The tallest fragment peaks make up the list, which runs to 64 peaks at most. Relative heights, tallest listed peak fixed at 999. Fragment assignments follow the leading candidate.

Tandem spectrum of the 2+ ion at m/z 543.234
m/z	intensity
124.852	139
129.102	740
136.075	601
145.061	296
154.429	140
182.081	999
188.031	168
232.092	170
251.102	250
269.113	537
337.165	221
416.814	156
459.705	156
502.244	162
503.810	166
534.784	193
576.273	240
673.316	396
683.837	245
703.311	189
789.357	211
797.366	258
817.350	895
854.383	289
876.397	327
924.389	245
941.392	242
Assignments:
182.08  y1+ +Y
269.11  y2+ +S
854.38  y9+
941.39  y10+ +S
145.06  b2+ +SG
232.09  b3+ +S
703.31  b9+
817.35  b10+ +N
251.10  y2-H2O+
924.39  y10-NH3+
789.36  a10+
136.08  imm(Y)
Proposed peptide: SGSGGRSGGNSY, probability 0.99
Modified residues: none
Calculated mass: 1084.4534 Da
Backbone bonds with an ion: 5 of 11
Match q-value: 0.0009
Protein: Interleukin enhancer-binding factor 3 (ILF3, Q12906)
Position in protein: 810-821
Taxon: Homo sapiens
Order not fixed by the main ion series: S1-G2, G4-G9

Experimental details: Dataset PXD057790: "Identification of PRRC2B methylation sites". organism=Homo sapiens. Sample details: strain: HEK 293T; extract: chymotrypsin digest. The sample was digested using chymotrypsin. Fragment spectra were generated by HCD and measured on Q Exactive.